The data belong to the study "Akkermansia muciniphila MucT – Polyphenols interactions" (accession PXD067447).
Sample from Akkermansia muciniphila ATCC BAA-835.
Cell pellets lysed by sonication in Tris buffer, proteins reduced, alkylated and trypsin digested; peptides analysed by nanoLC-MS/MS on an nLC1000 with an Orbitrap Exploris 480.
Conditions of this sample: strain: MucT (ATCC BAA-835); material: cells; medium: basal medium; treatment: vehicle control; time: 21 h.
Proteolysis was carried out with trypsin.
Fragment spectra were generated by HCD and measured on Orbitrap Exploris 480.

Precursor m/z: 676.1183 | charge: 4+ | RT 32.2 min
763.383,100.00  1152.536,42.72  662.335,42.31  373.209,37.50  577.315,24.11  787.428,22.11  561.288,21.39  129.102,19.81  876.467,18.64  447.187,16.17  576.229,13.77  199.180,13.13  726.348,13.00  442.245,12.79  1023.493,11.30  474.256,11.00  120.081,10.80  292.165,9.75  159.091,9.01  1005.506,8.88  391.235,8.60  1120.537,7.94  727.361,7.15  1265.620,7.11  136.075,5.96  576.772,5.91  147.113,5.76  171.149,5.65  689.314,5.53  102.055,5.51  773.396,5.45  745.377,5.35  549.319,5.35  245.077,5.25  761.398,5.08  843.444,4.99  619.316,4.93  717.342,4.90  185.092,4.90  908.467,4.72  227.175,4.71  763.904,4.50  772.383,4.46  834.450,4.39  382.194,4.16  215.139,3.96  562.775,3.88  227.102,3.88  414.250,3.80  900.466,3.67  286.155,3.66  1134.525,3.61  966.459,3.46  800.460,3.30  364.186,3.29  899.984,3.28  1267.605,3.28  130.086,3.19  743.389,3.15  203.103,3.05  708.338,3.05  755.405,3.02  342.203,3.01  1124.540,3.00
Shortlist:
#1 LLDPPLHEFLPQTKEQQLDLAQK (prob. 0.60)
Fragment assignments:
- 102.055: immonium E
- 120.081: immonium F
- 129.102: y1-H2O
- 130.086: y1-NH3
- 147.113: y1
- 199.180: a2
- 227.175: b2
- 342.203: b3
- 755.405: y13-NH3++
- 763.904: y13++
- 787.428: y20+++
Probable co-eluting peptide: YKVWPSFDEITTSTPEK (3+, m/z 676.67): b2 292.165, y3 373.209, b3 391.235, y4 474.256, y5 561.288, b4 577.315, y6 662.335, b6 761.398, y7 763.383, y8 876.467, b7 908.467, y9 1005.506, b8 1023.493, y10 1120.537, b9 1152.536, b10 1265.620, y11 1267.605